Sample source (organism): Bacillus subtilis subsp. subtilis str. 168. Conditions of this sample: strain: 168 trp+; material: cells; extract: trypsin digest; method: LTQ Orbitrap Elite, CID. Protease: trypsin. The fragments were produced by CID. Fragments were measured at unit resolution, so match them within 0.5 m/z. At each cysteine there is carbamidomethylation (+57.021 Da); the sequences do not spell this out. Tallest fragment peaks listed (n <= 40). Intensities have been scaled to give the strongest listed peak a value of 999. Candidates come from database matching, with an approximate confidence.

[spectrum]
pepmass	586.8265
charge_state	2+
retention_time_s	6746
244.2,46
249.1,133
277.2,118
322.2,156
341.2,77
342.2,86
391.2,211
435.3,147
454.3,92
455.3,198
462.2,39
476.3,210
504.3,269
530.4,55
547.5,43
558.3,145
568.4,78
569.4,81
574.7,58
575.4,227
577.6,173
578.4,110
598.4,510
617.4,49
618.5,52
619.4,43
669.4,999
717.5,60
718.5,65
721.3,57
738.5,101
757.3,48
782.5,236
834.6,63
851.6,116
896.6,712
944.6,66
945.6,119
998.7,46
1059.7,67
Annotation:
322.2  y2
435.3  y3
598.4  y4
669.4  y5
782.5  y6
896.6  y7
1059.7  y8
530.4  y8++
277.2  b2
391.2  b3
504.3  b4
575.4  b5
738.5  b6
851.6  b7
998.7  b8
558.3  b5-NH3
721.3  b6-NH3
834.6  b7-NH3
249.1  a2
476.3  a4
547.5  a5
Peptide matches:
- IYNIAYLFR, probability 99%
Mods: none
Chemical formula: C58H85N13O13
Calculated mass: 1171.6390 Da
Share of listed intensity explained: 75%
Protein's organism: Bacillus subtilis
Neutral mass: 1171.638 Da